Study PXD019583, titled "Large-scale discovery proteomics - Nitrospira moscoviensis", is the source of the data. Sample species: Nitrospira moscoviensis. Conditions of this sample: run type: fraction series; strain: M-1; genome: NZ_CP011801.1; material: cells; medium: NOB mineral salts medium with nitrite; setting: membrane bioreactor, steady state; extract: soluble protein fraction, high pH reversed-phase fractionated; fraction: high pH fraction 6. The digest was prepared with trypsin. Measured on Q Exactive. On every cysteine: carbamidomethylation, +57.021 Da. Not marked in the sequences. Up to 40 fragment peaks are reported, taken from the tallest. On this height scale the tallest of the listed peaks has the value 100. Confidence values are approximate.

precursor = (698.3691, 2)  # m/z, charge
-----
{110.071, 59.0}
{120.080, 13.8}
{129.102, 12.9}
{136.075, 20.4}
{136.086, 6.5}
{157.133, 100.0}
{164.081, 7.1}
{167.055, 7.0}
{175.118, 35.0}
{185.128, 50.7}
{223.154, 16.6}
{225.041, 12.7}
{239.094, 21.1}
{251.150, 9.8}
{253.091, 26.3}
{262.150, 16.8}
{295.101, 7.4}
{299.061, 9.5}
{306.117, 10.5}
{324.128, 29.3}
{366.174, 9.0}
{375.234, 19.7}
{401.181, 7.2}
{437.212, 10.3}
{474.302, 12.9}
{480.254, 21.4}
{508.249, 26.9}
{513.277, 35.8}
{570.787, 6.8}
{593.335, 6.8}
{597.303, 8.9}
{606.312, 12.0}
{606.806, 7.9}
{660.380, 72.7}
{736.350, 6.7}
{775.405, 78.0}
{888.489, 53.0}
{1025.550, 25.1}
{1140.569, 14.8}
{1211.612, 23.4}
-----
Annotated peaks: y(1) = 175.118; y(2) = 262.150; y(3) = 375.234; y(4) = 474.302; y(5) = 660.380; y(6) = 775.405; y(7) = 888.489; y(8) = 1025.550; y(8)++ = 513.277; y(9) = 1140.569; y(9)++ = 570.787; y(10) = 1211.612; y(10)++ = 606.312; b(2) = 185.128; b(5) = 508.249; y(10)-H2O++ = 597.303; a(2) = 157.133; a(5) = 480.254; int(HI-CO) = 223.154; int(HI) = 251.150; int(DH) = 253.091; int(ADH) = 324.128; int(DHI) = 366.174; int(DWV) = 401.181; int(IADH) = 437.212; imm. H = 110.071
Sequences that fit:
  AIADHIDWVLSR | confident
PTMs: none
Elemental formula: C63H98N18O18
Precursor mass error: -5.0 ppm
Intensity explained: 84%
Bond coverage: 10 of 11
Protein match: Ribosomal silencing factor RsfS (rsfS, A0A0K2G977)
Protein positions: 43-54
Protein's organism: Nitrospira moscoviensis
Precursor neutral mass: 1394.724 Da
Residues whose order the peaks leave open: A1-I2